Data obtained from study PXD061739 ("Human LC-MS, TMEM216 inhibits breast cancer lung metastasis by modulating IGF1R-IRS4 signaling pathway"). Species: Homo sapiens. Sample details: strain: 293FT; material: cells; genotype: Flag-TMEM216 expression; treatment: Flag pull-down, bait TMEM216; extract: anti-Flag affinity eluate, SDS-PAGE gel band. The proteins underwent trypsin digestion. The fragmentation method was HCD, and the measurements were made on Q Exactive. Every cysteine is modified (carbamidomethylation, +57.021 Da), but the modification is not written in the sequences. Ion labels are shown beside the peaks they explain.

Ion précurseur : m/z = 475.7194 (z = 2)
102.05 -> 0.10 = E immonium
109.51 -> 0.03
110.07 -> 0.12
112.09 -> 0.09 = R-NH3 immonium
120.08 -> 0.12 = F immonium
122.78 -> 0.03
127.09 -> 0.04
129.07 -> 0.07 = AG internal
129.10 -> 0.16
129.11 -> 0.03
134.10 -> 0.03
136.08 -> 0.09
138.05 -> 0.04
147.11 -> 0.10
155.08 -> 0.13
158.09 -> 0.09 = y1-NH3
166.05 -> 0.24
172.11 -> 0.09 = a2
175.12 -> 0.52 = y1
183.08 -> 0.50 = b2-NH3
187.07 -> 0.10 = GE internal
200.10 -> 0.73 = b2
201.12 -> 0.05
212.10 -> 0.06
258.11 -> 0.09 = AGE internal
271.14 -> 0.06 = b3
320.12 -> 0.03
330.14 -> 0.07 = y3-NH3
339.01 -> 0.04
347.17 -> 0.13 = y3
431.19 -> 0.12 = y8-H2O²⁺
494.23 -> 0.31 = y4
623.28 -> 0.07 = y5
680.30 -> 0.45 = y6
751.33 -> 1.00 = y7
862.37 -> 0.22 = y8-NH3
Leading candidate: AQAGEFGDR
Chance of being right: 0.99
Modified residues: none; Molecular formula: C39H59N13O15; Calculated mass: 949.4254 Da; Explained intensity: 80%; Backbone bonds with an ion: 6 of 8; Protein's organism: Homo sapiens